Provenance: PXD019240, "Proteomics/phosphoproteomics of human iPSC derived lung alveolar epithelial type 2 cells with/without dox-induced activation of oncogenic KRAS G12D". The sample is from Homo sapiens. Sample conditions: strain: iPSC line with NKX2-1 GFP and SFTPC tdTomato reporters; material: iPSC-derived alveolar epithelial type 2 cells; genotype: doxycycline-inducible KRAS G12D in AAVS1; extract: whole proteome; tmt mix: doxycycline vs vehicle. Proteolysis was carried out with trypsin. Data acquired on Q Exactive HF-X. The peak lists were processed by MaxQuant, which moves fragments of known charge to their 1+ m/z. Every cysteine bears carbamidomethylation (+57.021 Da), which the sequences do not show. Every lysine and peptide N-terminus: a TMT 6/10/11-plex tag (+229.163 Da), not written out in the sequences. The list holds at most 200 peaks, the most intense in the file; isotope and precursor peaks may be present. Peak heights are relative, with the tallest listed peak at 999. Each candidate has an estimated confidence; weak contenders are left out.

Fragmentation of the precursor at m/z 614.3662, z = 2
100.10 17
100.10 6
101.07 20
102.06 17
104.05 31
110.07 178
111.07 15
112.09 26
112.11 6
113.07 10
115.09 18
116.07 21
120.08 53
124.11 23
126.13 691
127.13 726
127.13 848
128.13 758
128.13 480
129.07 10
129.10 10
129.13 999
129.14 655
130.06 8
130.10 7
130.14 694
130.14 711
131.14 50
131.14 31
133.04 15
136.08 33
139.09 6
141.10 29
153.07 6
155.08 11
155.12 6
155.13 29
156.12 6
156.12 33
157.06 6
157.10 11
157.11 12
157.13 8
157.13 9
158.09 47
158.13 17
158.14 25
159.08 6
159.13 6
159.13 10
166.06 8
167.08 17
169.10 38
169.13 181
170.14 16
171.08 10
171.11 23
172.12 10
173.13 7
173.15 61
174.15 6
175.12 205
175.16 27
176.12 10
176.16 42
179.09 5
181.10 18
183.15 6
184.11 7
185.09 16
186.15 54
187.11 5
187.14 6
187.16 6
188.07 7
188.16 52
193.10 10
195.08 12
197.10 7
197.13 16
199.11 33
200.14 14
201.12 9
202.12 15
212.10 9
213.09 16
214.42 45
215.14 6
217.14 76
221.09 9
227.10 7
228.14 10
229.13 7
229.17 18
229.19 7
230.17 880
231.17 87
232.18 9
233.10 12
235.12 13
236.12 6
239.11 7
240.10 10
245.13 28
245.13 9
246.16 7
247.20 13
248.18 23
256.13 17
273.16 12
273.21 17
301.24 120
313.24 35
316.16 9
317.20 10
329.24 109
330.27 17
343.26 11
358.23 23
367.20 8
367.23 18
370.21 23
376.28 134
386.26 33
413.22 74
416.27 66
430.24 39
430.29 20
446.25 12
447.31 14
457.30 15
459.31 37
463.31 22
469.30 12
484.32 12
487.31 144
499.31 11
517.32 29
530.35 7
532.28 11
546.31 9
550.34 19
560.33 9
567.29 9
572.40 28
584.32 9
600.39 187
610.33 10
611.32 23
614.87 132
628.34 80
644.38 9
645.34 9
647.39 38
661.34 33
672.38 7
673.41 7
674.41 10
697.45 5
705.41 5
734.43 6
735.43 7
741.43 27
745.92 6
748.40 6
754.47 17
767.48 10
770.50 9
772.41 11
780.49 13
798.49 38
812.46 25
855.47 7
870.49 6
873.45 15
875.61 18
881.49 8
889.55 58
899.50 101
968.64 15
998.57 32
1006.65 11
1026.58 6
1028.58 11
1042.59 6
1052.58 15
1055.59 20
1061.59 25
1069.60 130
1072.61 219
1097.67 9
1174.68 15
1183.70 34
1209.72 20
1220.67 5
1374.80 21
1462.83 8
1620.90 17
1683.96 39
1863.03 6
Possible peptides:
1. VSALPTPASR (99%)
Monoisotopic mass: 1226.7186 Da; Mass error: -0.6 ppm; Bonds covered: 7 of 9; From protein: G2 and S phase-expressed protein 1 (GTSE1, Q9NYZ3); Location: 527-536; Protein's organism: Homo sapiens; Precursor neutral mass: 1226.718 Da; Order not fixed by the main ion series: P7-S9
Annotation: 112.09: immonium R-NH3, 126.13: reporter ion, 127.13: reporter ion, 127.13: reporter ion, 128.13: reporter ion, 128.13: reporter ion, 129.13: reporter ion, 129.14: reporter ion, 130.14: reporter ion, 130.14: reporter ion, 131.14: reporter ion, 131.14: reporter ion, 157.11: y1-H2O, 158.09: y1-NH3, 175.12: y1, 176.12: y1 isotope, 230.17: tag ion, 231.17: tag ion isotope, 232.18: tag ion 2nd isotope, 245.13: y2-NH3, 256.13: internal PAS, 301.24: a1, 316.16: y3-NH3, 329.24: b1, 367.20: internal PTPA, 413.22: y4-NH3, 416.27: b2, 430.24: y4, 459.31: a3, 469.30: b3-H2O, 487.31: b3, 572.40: a4, 600.39: b4, 610.33: y6-H2O, 611.32: y6-NH3, 628.34: y6, 697.45: b5, 741.43: y7, 770.50: a6, 780.49: b6-H2O, 798.49: b6, 812.46: y8, 881.49: y9-H2O, 899.50: y9